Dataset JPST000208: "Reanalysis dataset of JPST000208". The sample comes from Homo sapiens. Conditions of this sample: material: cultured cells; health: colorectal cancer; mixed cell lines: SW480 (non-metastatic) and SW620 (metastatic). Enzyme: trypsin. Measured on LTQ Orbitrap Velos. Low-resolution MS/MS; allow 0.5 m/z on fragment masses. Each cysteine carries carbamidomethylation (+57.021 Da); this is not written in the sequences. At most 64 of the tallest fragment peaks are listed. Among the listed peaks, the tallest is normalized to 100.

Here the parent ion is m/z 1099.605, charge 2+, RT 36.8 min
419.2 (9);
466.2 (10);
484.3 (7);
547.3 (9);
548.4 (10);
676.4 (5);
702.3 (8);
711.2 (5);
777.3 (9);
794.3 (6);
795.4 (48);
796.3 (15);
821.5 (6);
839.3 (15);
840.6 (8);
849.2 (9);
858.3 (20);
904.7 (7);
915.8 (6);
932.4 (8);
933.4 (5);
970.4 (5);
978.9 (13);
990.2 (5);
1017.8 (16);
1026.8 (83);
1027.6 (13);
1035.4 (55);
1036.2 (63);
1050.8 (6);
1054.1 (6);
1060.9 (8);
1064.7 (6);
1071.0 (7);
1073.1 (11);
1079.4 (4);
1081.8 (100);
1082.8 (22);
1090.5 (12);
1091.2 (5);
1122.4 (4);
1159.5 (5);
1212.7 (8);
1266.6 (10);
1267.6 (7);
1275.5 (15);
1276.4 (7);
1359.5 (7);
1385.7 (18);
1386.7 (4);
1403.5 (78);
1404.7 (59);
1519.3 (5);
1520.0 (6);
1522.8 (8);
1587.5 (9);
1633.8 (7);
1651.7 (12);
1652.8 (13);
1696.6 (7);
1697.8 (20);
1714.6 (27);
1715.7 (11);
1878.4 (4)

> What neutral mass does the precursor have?
2197.195 Da, found by subtracting 1.00728 from the m/z and multiplying the difference by 2.

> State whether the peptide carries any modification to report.
No reportable modification.

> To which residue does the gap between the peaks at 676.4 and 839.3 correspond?
It works out to 162.9, which fits tyrosine (Y) (residue mass 163.1).

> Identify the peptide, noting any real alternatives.
1) KLLEPVDHGKIEYEPFRK (prob. 99%)

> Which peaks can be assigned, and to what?
- y8, 1081.8
- b17(2+) or y17-H2O(2+), 1026.8
- y11, 1403.5
- y11 iso1, 1404.7
- y17(2+), 1035.4
- b7, 795.4
- y14, 1714.6
- y8 iso1, 1082.8
- y14(2+), 858.3
- y14-NH3, 1697.8
- y11-H2O, 1385.7
- y6, 839.3
- b7 iso1, 796.3
- b14 iso1, 1652.8
- y16(2+), 978.9
- b14, 1651.7
- prec-H2O(2+), 1090.5
- y14 iso1, 1715.7
- b4-H2O, 466.2
- y10, 1266.6
- b7-H2O, 777.3
- y4, 547.3
- b8, 932.4
- y11(2+), 702.3
- b13, 1522.8
- b11-H2O, 1212.7
- b14-H2O, 1633.8
- b12, 1359.5
- b4, 484.3
- y10 iso1, 1267.6
- y14-H2O, 1696.6
- y6-H2O, 821.5
- y5, 676.4
- b8 iso1, 933.4

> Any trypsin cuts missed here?
3, located after K1, K10 and R17.

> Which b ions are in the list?
b4, b7, b8, b12, b13 and b14.

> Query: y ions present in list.
y4, y5, y6, y8, y10, y11, y14, y16 and y17.

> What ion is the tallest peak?
mz=1081.8; ion=y8; description=the last 8 residues (IEYEPFRK), charge 1+